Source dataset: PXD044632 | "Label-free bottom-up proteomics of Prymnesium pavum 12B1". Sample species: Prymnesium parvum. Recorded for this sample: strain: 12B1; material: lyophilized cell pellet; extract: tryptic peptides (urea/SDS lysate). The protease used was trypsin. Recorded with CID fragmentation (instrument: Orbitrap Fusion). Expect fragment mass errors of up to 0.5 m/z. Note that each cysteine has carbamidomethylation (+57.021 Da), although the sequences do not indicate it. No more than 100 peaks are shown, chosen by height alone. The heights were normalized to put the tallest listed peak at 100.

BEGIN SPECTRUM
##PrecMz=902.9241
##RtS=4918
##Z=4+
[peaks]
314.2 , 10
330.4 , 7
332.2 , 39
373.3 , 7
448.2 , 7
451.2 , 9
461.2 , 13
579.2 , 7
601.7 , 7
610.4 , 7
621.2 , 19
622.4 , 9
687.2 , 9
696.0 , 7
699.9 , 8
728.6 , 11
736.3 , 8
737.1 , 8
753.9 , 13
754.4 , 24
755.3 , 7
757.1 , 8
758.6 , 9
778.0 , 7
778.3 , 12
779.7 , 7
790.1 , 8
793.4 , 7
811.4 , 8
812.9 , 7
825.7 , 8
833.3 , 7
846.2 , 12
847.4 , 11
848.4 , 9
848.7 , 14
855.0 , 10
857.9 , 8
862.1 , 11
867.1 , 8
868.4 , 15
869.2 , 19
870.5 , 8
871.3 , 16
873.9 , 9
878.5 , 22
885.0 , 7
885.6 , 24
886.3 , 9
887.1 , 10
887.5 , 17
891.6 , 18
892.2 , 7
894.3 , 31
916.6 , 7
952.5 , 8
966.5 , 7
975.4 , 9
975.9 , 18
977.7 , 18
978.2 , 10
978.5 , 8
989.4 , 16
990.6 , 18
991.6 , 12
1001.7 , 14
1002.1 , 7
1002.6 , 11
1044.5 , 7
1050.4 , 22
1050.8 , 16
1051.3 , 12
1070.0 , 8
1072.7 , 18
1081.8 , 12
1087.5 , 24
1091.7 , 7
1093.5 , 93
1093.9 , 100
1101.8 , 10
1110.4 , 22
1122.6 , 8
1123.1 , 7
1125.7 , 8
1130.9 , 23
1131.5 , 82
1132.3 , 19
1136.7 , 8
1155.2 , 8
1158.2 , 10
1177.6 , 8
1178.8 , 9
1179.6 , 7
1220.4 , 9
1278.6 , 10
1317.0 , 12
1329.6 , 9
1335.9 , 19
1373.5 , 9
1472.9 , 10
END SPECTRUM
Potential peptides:
#1 M[+15.9949]AIEM[+15.9949]ANAIGGEKPVDYVNTHGTSTPVGDTMELK	0.99
Precursor mass error: -4.7 ppm | Intensity explained: 34% | Backbone bonds with an ion: 14 of 33 | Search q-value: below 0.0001 | Protein: Nodulation protein E (AB1Y20_014637, A0AB34IBD7) | Protein positions: 335-368 | Protein's organism: Prymnesium parvum | Neutral mass: 3607.667 Da | Residues the ladder does not order: M1-I3, M5-A8, G10-E12, P14-D16, V18-T20, H21-G22, S24-T25, P26-G28, T30-K34
Marked peaks: y31³⁺ 1093.5 | y21²⁺ 1131.5 | b3 332.2 | y17²⁺ 894.3 | y30³⁺ 1050.4 | y25³⁺ 878.5 | y5 621.2 | y18²⁺ 975.9 | y28³⁺ or b9 977.7 | y9 989.4 | b4 461.2 | y25²⁺ 1317.0 | y14 1472.9 | b3-H2O 314.2 | y12 1278.6 | b12 1220.4 | y5+i 622.4 | y26²⁺ 1373.5 | y6 736.3 | y11 1177.6 | y17-H2O²⁺ 885.0 | y18-H2O²⁺ 966.5